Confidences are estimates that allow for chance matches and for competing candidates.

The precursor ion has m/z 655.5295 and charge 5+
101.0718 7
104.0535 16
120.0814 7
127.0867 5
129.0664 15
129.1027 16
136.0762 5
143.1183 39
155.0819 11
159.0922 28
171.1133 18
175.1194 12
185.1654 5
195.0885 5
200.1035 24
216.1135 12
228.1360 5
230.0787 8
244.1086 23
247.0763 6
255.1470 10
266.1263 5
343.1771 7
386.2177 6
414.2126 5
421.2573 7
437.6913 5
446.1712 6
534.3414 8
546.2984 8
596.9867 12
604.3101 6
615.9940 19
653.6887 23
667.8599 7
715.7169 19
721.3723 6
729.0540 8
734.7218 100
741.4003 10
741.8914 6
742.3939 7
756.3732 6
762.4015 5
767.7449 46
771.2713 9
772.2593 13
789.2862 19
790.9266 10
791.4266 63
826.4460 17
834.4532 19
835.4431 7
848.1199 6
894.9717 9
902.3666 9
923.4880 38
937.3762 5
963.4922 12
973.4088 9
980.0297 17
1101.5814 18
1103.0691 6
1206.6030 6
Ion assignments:
- 101.07: a2
- 104.05: Imm-M
- 120.08: Imm-F
- 129.07: b2
- 143.12: internal GI-CO
- 159.09: Imm-W
- 171.11: internal GI
- 175.12: y1
- 195.09: internal GH
- 200.10: b3
- 216.11: internal GW-CO
- 228.14: internal AVG
- 230.08: internal DN
- 244.11: internal GW
- 247.08: internal MD
- 266.13: internal GHA
- 343.18: internal VGW
- 414.21: internal AVGW
- 421.26: y3
- 446.17: b5
- 534.34: y4
- 546.30: y9²⁺
- 596.99: y15³⁺
- 615.99: y16³⁺
- 653.69: y17³⁺
- 667.86: y11²⁺
- 715.72: y18³⁺
- 734.72: y19³⁺
- 741.40: y12²⁺
- 767.74: y20³⁺
- 771.27: b9-H2O
- 772.26: b9-NH3
- 789.29: b9
- 790.93: y13²⁺
- 791.43: y21³⁺
- 826.45: y14²⁺
- 834.45: y7
- 848.12: y23³⁺
- 894.97: y15²⁺
- 902.37: b10
- 923.49: y16²⁺
- 963.49: y8
- 973.41: b11
- 980.03: y17²⁺
- 1101.58: y19²⁺
Peptide call: AGAMDNGDGIAVGWLGHAVFKDKEGNELFVR
Probability: 99%
Could also be: none
Modified residues: none; Elemental formula: C145H221N41O44S; Calculated monoisotopic mass: 3272.6037 Da; Share of listed intensity explained: 86%; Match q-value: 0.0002; Residues whose order the peaks leave open: A1-G2, M4-D5, N6-D8, K21-D22, G25-E27, F29-V30

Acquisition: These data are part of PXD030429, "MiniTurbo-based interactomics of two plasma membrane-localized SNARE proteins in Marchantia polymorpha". The biological material was derived from Marchantia polymorpha. Digestion protease: trypsin. Spectra were acquired by HCD fragmentation; the instrument was Q Exactive.